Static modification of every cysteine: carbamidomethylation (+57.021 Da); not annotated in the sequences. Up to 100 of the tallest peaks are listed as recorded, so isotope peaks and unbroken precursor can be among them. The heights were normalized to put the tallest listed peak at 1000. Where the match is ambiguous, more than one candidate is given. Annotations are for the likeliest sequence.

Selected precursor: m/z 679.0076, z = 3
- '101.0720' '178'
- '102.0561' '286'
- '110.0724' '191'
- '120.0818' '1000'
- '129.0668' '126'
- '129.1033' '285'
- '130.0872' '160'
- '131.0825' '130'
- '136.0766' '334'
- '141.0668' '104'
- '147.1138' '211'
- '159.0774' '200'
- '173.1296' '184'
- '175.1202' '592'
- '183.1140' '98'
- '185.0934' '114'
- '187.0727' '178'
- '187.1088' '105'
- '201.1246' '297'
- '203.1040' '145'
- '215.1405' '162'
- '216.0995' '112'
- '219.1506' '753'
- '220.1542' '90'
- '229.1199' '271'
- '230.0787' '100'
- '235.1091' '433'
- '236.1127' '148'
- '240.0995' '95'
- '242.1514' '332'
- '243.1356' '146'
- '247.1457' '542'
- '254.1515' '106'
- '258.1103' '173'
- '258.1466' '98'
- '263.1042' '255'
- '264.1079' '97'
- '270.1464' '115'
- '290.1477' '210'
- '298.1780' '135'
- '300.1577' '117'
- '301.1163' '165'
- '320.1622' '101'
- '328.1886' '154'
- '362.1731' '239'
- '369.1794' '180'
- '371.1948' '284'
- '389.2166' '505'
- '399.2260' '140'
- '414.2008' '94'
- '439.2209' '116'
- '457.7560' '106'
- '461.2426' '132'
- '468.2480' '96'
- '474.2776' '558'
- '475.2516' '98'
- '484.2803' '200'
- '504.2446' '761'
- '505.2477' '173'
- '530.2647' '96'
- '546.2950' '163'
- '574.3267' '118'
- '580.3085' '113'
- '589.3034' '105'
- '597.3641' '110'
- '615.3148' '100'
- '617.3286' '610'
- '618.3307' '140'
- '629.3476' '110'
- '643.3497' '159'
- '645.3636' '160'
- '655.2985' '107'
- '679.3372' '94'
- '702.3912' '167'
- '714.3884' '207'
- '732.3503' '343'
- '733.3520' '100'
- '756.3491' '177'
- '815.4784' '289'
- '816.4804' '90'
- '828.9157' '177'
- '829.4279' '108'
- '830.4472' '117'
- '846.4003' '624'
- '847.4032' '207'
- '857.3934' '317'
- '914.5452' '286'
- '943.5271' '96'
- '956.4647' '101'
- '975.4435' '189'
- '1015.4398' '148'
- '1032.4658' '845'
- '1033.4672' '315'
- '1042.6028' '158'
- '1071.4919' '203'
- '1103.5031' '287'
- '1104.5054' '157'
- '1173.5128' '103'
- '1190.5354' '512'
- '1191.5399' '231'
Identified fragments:
* 175.12 = y1 +R
* 290.15 = y2 +D
* 389.22 = y3 +V
* 504.24 = y4 +D
* 617.33 = y5 +I
* 732.35 = y6 +D
* 846.40 = y7 +N
* 975.44 = y8 +E
* 1032.47 = y9 +G
* 1103.50 = y10 +A
* 1190.54 = y11 +S
* 247.15 = b2 +VF
* 461.24 = b4 +VD
* 574.33 = b5 +L
* 645.36 = b6 +A
* 1015.44 = y9-NH3
* 1173.51 = y11-NH3
* 714.39 = b7-H2O
* 219.15 = a2
* 101.07 = internal AG-CO
* 129.07 = internal AG
* 131.08 = internal AS-CO
* 141.07 = internal AS-H2O
* 159.08 = internal AS
* 173.13 = internal SI-CO
* 183.11 = internal SI-H2O
* 187.07 = internal GE
* 201.12 = internal SI
* 216.10 = internal SAG
* 229.12 = internal DL
* 230.08 = internal ND
* 240.10 = internal AGE-H2O
* 258.11 = internal AGE
* 300.16 = internal DLA
* 301.12 = internal GEN
* 328.19 = internal VDL
* 362.17 = internal FVD
* 399.23 = internal VDLA
* 102.06 = imm(E)
* 120.08 = imm(F)
* 220.15 = a2 isotope
* 505.25 = y4 isotope
* 618.33 = y5 isotope
* 733.35 = y6 isotope
* 847.40 = y7 isotope
* 1033.47 = y9 isotope
* 1104.51 = y10 isotope
* 1191.54 = y11 isotope
Plausible peptides:
1) VFVDLASISAGENDIDVDR 99%
Theoretical neutral mass: 2033.9906 Da; Precursor mass error: +5.1 ppm; Cleavages seen: 15 of 18; Source protein: E3 ubiquitin-protein ligase RNF213 (RNF213, Q63HN8); Residues: 1443-1461

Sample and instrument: This one is from Homo sapiens. Sample details: material: kidney tissue; method: LC-MS/MS, Q Exactive HF. The digestion used trypsin. Fragmented using HCD.